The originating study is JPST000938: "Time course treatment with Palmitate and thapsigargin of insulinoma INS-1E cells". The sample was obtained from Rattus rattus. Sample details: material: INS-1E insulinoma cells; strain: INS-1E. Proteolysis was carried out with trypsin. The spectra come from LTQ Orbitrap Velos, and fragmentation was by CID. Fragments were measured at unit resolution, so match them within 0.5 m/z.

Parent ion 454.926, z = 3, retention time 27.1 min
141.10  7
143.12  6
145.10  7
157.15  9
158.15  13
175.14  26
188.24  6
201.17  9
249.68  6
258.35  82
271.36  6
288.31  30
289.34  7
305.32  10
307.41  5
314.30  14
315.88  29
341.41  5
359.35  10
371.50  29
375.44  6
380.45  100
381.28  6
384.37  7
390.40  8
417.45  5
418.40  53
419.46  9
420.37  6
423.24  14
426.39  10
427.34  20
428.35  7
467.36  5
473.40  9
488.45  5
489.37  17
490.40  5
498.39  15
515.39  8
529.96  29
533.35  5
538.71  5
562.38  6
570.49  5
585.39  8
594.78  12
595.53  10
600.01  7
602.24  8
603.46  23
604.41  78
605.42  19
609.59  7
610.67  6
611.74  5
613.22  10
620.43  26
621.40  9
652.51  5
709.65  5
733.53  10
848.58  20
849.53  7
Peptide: [+304.2054]-IADEDALRR
Chance of being right: 0.99
Chemical formula: C50[13C]7H99N18[15N]O19; Monoisotopic mass: 1361.7570 Da; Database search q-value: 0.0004; Protein match: E3 ubiquitin-protein ligase BRE1B (Rnf40, Q8CJB9)
Peaks accounted for: 175.14 -> y1 | 515.39 -> y4 | 258.35 -> y4(2+) | 315.88 -> y5(2+) | 380.45 -> y6(2+) | 473.40 -> y8(2+) | 418.40 -> b1 | 489.37 -> b2 | 604.41 -> b3 | 733.53 -> b4 | 848.58 -> b5 | 594.78 -> b8(2+) | 157.15 -> y1-H2O | 158.15 -> y1-NH3 | 314.30 -> y2-NH3 | 426.39 -> y3-H2O | 427.34 -> y3-NH3 | 498.39 -> y4-NH3 | 390.40 -> a1 | 419.46 -> b1 13C | 428.35 -> y3-NH3 13C | 490.40 -> b2 13C | 605.42 -> b3 13C | 849.53 -> b5 13C